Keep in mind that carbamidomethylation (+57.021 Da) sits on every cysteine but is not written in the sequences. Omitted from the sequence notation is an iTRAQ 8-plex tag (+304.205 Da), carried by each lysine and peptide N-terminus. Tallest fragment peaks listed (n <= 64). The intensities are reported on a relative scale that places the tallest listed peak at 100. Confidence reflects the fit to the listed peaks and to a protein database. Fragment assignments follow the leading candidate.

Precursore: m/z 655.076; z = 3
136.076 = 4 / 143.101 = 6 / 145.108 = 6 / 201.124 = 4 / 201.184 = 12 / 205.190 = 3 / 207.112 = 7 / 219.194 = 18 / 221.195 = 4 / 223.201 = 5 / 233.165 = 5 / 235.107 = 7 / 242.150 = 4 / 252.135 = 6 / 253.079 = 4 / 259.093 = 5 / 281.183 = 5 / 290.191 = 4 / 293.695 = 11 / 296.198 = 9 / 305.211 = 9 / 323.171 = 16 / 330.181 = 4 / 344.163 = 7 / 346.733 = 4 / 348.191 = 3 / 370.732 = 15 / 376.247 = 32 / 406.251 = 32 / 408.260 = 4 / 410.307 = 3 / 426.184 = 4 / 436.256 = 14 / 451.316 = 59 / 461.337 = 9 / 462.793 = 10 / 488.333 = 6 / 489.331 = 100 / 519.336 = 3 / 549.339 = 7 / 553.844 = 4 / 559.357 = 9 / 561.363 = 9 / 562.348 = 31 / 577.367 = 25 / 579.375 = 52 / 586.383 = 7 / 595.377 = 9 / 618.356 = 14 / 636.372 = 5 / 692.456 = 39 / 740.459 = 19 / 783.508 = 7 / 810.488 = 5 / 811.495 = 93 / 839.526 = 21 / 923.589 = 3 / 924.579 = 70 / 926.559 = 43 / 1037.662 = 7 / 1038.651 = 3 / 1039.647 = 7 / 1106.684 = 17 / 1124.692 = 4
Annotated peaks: y1+ 451.316, y2+ 579.375, y2++ 290.191, y3+ 692.456, y3++ 346.733, y4+ 839.526, y5+ 926.559, y6+ 1039.647, b1+ 376.247, b2+ 489.331, b3+ 586.383, b5+ 740.459, b6+ 811.495, b7+ 924.579, b8+ 1037.662, b9+ 1124.692, y2-H2O+ 561.363, y2-NH3+ 562.348, b9-H2O+ 1106.684, a2+ 461.337, IS internal 201.124, SF-CO internal 207.112, SF internal 235.107, LQ internal 242.150, PPG internal 252.135, PPGA internal 323.171, ISF-H2O internal 330.181, ISF internal 348.191, PPGAL internal 436.256, PPGALI internal 549.339, tag ion 305.211
Peptide: ALPPGALISFLQK
Reliability: near certain, 99%
Modifications: only the fixed ones
Chemical formula: C79[13C]14H155N21[15N]2O22
Calculated monoisotopic mass: 1962.2127 Da
Share of listed intensity explained: 73%
Cleavages seen: 11 of 12
From protein: LisH domain-containing protein (PTTT1_LOCUS38091, A0A8J9X503)
Protein's organism: Phaeodactylum tricornutum
Neutral mass: 1962.206 Da

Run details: This sample is of Phaeodactylum tricornutum origin. Sample conditions: material: cells. The enzyme used for digestion was trypsin. Instrument | LTQ Orbitrap Velos.